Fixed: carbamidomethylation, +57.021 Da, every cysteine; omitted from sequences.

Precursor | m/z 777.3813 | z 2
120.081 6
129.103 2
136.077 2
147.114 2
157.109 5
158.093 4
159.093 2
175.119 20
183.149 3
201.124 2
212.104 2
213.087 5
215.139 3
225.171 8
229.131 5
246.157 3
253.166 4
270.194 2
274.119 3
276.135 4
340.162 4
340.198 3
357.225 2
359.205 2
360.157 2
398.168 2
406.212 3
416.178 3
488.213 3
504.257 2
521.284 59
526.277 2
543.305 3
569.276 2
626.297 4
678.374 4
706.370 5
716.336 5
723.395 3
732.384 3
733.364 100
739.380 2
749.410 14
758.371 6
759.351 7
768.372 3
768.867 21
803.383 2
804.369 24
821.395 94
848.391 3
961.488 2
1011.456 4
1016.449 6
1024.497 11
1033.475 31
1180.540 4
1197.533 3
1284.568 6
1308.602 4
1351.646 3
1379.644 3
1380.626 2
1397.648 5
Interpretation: RLSWYDPDFQAR (very high, 99%)
Chemical formula: C71H100N20O20
Precursor mass error: +3.7 ppm
Share of listed intensity explained: 84%
Protein: T-cell surface glycoprotein CD5 (CD5, P06127)
Position in protein: 25-36
Taxon: Homo sapiens
Measured neutral mass: 1552.748 Da
Residues whose order the peaks leave open: P7-D8
Peak annotations: 175.119 is y(1) | 246.157 is y(2) | 521.284 is y(4) | 733.364 is y(6) | 848.391 is y(7) | 1011.456 is y(8) | 1197.533 is y(9) | 1284.568 is y(10) | 1397.648 is y(11) | 270.194 is b(2) | 357.225 is b(3) | 543.305 is b(4) | 706.370 is b(5) | 821.395 is b(6) | 1033.475 is b(8) | 1180.540 is b(9) | 1308.602 is b(10) | 1379.644 is b(11) | 157.109 is y(1)-H2O | 158.093 is y(1)-NH3 | 229.131 is y(2)-NH3 | 504.257 is y(4)-NH3 | 716.336 is y(6)-NH3 | 1380.626 is y(11)-NH3 | 253.166 is b(2)-NH3 | 340.198 is b(3)-NH3 | 526.277 is b(4)-NH3 | 803.383 is b(6)-H2O | 804.369 is b(6)-NH3 | 1016.449 is b(8)-NH3 | 678.374 is a(5) | 1351.646 is a(11) | 768.372 is parent-H2O^2 | 768.867 is parent-NH3^2 | 201.124 is int LS | 213.087 is int DP | 274.119 is int SW | 276.135 is int FQ | 360.157 is int PDF | 488.213 is int PDFQ | 120.081 is immonium F | 136.077 is immonium Y | 159.093 is immonium W

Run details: The material is from Homo sapiens. Conditions of this sample: clinical group: histologically normal; time: adult; material: CD4+ T cells; extract: basic reversed-phase peptide fractionation; method: basic reversed-phase fractionation, LTQ Orbitrap Elite; fraction: 12. Note that fragmentation was by HCD.